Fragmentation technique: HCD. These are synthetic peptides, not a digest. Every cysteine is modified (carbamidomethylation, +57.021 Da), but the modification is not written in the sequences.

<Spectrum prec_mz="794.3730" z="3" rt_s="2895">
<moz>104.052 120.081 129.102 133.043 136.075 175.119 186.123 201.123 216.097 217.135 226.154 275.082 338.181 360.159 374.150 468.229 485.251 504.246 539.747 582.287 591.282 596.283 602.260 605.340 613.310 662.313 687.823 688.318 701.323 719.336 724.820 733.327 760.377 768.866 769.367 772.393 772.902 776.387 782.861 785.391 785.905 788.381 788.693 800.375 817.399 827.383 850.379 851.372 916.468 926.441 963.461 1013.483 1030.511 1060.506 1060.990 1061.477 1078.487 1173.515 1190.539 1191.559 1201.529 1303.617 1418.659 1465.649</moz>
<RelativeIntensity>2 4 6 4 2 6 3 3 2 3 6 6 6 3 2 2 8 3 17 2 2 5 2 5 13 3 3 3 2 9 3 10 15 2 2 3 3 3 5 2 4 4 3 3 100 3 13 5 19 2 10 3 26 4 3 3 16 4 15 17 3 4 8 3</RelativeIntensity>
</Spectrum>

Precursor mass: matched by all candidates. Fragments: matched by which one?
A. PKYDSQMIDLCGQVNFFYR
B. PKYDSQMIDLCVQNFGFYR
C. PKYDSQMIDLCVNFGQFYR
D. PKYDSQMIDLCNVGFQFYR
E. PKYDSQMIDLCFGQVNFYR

Option D.

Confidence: 95%
Peak labels:
  104.05 Imm-M
  120.08 Imm-F
  133.04 Imm-C(cam)
  136.08 Imm-Y
  175.12 y1
  216.10 int. SQ
  226.15 b2
  275.08 int. CN
  338.18 y2
  360.16 int. MID
  374.15 int. CNV
  468.23 y3-NH3
  485.25 y3
  504.25 b4
  539.75 b9++
  591.28 b5
  613.31 y4
  701.32 b6-H2O
  719.34 b6
  733.33 b12++
  760.38 y5
  782.86 b13++
  788.69 precursor-NH3+++
  800.38 y6-NH3
  817.40 y6
  850.38 b7
  916.47 y7
  963.46 b8
  1013.48 y8-NH3
  1030.51 y8
  1078.49 b9
  1173.52 y9-NH3
  1190.54 y9
  1303.62 y10
  1418.66 y11
  1465.65 b12